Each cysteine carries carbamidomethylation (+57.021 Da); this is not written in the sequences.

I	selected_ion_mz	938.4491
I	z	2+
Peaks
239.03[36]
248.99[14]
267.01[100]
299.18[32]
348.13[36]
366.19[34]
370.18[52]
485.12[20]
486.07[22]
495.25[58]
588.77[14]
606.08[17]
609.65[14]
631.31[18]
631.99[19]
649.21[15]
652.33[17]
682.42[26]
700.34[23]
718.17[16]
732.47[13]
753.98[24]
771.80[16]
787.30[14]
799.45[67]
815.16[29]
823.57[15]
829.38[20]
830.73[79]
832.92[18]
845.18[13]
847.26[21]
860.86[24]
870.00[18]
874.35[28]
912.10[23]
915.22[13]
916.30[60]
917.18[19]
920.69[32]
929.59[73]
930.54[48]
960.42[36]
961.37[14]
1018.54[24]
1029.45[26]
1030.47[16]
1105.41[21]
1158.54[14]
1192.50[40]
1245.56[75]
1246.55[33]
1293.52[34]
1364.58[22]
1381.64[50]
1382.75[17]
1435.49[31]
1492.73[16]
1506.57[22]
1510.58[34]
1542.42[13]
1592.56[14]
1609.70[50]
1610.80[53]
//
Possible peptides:
  HEVEK[Label:13C(6)15N(2)]SEISENTDASGK[Label:13C(6)15N(2)] (high)
Mods: a heavy SILAC label on K5 and a heavy SILAC label on K17
Elemental formula: C63[13C]12H122N18[15N]4O33
Theoretical neutral mass: 1874.8829 Da
Mass error: +0.4 ppm
Assignments: 299.18 = y3, 370.18 = y4, 485.12 = y5, 916.30 = y9, 1029.45 = y10, 1158.54 = y11, 1245.56 = y12, 1381.64 = y13, 1510.58 = y14, 1609.70 = y15, 870.00 = y16(2+), 267.01 = b2, 366.19 = b3, 495.25 = b4, 631.31 = b5, 718.17 = b6, 847.26 = b7, 960.42 = b8, 588.77 = b10(2+), 1506.57 = b13, 753.98 = b13(2+), 832.92 = b15(2+), 1364.58 = y13-17, 1492.73 = y14-18, 248.99 = b2-18, 348.13 = b3-18, 239.03 = a2, 682.42 = y13-18(2+) or y7-18, 700.34 = y7 or b6-18, 829.38 = y8 or b7-18, 929.59 = p-18(2+), 917.18 = y9+i, 961.37 = b8+i, 1246.55 = y12+i, 1382.75 = y13+i, 1610.80 = y15+i

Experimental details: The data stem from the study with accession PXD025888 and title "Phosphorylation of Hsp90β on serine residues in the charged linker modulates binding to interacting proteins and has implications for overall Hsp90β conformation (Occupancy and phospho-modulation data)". Derived from Homo sapiens. Recorded on Orbitrap Fusion. MS2 resolution: low (0.5 m/z tolerance).